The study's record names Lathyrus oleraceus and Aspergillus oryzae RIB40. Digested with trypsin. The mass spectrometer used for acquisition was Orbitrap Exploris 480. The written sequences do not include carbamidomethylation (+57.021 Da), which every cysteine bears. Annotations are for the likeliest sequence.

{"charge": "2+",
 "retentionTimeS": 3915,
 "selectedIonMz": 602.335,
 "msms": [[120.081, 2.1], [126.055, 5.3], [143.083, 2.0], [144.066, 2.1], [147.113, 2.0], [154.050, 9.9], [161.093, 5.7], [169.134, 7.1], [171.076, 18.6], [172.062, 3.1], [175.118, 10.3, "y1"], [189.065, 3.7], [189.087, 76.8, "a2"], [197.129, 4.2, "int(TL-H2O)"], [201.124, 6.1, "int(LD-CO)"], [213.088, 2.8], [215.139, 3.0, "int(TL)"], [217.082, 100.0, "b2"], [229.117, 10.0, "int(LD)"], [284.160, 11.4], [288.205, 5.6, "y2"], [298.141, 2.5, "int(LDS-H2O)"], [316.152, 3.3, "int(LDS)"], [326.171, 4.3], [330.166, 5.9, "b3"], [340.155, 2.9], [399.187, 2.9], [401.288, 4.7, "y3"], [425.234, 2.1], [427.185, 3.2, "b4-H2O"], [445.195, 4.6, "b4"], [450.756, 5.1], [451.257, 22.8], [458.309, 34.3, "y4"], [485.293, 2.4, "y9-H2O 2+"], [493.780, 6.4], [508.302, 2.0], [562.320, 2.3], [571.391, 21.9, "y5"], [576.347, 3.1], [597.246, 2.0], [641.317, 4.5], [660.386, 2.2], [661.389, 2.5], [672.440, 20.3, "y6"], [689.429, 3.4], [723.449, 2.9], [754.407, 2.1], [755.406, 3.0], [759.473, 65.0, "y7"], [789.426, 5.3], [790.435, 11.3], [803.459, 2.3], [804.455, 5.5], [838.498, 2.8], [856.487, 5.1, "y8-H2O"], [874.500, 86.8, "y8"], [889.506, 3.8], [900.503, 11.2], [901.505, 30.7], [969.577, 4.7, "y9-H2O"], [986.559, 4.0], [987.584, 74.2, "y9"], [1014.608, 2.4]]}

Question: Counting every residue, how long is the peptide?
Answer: Its length is 11 residues.

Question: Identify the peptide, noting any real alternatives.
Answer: SELDSTLGLLR (99%)